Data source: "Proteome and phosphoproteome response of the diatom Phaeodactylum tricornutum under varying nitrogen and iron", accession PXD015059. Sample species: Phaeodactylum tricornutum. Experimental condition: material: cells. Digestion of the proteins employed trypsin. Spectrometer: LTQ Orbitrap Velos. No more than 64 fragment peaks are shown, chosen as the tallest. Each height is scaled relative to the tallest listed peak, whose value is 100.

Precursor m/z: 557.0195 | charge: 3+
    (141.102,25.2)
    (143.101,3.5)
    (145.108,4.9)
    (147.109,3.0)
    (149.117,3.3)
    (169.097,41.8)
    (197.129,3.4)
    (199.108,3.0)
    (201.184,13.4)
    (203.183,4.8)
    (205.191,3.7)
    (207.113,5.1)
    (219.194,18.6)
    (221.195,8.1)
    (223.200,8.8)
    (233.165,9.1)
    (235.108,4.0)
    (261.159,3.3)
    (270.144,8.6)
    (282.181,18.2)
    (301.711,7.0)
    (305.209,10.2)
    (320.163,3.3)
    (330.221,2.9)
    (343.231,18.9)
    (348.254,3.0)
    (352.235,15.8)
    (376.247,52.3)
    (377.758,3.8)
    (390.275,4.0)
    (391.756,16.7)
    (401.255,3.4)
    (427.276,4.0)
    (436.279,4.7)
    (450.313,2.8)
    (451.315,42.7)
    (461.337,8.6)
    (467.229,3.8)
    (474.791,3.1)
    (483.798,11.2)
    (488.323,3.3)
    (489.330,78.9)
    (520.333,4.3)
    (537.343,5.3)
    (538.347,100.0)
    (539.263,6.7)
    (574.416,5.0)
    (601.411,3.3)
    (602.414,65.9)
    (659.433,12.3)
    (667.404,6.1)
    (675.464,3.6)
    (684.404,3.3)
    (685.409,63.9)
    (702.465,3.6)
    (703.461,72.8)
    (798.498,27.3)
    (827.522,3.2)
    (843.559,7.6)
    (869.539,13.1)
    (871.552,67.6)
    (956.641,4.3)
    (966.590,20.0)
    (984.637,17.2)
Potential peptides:
  (+304.21)-AILTPALFSK(+304.21) (almost certain)
Modified residues: an iTRAQ 8-plex tag on the N-terminus and an iTRAQ 8-plex tag on K10
Mass error: -4.1 ppm
Matched intensity: 80%
Bonds covered: 9 of 9
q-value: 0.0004
Taxon: Phaeodactylum tricornutum
Observed mass: 1668.037 Da
Peak annotations: 141.102 = internal-PA-CO | 169.097 = internal-PA | 199.108 = internal-TP | 207.113 = internal-FS-CO | 233.165 = internal-LF-CO | 235.108 = internal-FS | 261.159 = internal-LF | 270.144 = internal-TPA | 282.181 = internal-PAL | 305.209 = intact tag | 348.254 = a1 | 376.247 = b1 | 451.315 = y1 | 461.337 = a2 | 474.791 = y6-H2O++ | 483.798 = y6++ | 489.330 = b2 | 520.333 = y2-H2O | 538.347 = y2 | 574.416 = a3 | 602.414 = b3 | 667.404 = y3-H2O | 675.464 = a4 | 685.409 = y3 | 703.461 = b4 | 798.498 = y4 | 843.559 = a6 | 869.539 = y5 | 871.552 = b6 | 956.641 = a7 | 966.590 = y6 | 984.637 = b7